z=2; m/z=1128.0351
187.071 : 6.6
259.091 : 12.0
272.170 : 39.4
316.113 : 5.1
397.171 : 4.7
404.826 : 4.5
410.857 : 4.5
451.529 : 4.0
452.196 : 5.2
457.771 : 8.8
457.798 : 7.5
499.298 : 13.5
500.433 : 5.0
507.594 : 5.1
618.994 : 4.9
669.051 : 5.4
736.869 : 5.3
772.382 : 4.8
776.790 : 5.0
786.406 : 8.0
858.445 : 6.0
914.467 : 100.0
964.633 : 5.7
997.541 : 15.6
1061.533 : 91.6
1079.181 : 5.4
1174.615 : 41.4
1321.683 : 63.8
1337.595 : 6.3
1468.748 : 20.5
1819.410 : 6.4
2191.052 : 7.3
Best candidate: EEVGEENFFLFGATADQVPR (probable, 90%)
Molecular formula: C101H147N25O34
Theoretical neutral mass: 2254.0542 Da
Precursor mass error: +0.6 ppm
Explained intensity: 77%
Neutral mass: 2254.056 Da
Stretches of unproven order: V3-N7, G12-A13, T14-D16, Q17-V18, P19-R20
Peak assignments:
914.47: y9
1061.53: y10
1321.68: y12
1174.62: y11
272.17: y2
1468.75: y13
499.30: y4
259.09: b2
786.41: y7
187.07: internal GE
316.11: internal GEE
397.17: b4-H2O

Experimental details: The sample was prepared from Arabidopsis thaliana. The sample: strain: Col-0; extract: anti-YFP co-immunoprecipitate. Proteins were digested with trypsin. Tandem mass spectra were obtained on Q Exactive. Peaks come from MaxQuant's processed lists, in which most multiply charged fragments are given as 1+.